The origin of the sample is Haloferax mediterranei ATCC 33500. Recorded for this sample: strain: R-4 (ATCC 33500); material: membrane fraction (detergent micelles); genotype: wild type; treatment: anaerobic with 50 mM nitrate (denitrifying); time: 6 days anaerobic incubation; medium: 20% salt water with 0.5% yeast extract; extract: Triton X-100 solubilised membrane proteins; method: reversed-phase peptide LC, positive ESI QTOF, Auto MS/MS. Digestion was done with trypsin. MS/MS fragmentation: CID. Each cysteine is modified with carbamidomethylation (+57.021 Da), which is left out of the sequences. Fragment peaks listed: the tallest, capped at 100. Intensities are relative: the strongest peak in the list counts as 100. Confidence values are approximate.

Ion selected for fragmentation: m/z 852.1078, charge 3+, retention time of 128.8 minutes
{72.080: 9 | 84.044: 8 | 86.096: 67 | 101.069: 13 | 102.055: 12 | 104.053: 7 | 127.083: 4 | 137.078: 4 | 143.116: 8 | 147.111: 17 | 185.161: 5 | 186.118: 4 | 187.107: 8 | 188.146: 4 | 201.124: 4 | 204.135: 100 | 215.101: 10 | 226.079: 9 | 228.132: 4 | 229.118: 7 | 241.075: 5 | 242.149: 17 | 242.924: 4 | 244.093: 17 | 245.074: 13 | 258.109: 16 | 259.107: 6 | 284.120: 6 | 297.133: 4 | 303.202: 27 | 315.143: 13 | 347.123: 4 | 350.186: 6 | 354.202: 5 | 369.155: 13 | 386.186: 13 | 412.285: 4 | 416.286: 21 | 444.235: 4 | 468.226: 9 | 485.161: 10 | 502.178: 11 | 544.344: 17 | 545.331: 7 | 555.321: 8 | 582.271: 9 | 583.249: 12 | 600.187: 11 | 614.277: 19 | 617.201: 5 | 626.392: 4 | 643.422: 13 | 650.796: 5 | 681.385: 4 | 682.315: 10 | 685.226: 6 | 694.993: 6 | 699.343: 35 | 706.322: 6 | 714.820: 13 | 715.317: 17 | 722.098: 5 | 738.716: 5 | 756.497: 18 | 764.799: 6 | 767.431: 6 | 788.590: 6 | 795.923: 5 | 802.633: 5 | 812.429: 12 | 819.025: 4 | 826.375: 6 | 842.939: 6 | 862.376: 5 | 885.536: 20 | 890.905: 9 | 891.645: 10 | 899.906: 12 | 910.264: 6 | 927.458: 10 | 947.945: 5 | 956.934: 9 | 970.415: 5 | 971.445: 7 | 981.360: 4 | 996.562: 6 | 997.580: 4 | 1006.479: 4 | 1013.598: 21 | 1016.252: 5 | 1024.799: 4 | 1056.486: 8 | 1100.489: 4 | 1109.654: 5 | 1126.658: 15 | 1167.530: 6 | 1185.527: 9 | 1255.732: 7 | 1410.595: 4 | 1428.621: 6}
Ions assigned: 72.080 [V immonium] | 84.044 [E-H2O immonium] | 86.096 [L/I immonium] | 101.069 [a1] | 102.055 [E immonium] | 147.111 [y1] | 187.107 [y2-NH3] | 201.124 [int LD-CO] | 204.135 [y2] | 215.101 [int VD] | 228.132 [int VQ] | 229.118 [int LD] | 242.149 [int LQ] | 244.093 [int EN] | 245.074 [int DE] | 258.109 [int QE] | 297.133 [b2-H2O] | 303.202 [y3] | 315.143 [b2] | 369.155 [b3-NH3] | 386.186 [b3] | 416.286 [y4] | 468.226 [b4-NH3] | 502.178 [int EENE] | 544.344 [y5] | 555.321 [y10-NH3²⁺] | 582.271 [b5-H2O] | 583.249 [b5-NH3] | 626.392 [y6-NH3] | 643.422 [y6] | 682.315 [b6-NH3] | 699.343 [b6] | 756.497 [y7] | 812.429 [b7] | 885.536 [y8] | 927.458 [b8] | 996.562 [y9-NH3] | 1013.598 [y9] | 1056.486 [b9] | 1109.654 [y10-NH3] | 1167.530 [b10-H2O] | 1185.527 [b10] | 1255.732 [y11] | 1410.595 [b12-H2O] | 1428.621 [b12]
Suggested sequence: QWAVDVLDEENELQEIVQLVGK
Confidence: near certain, 99%
Modifications: none; Molecular formula: C113H180N28O39; Mass error: +2.1 ppm; Matched intensity: 65%; Backbone bonds with an ion: 18 of 21; Protein match: A-type ATP synthase subunit A (atpA, I3R1D1); Residues: 462-483; Species: Haloferax mediterranei; Observed mass: 2553.302 Da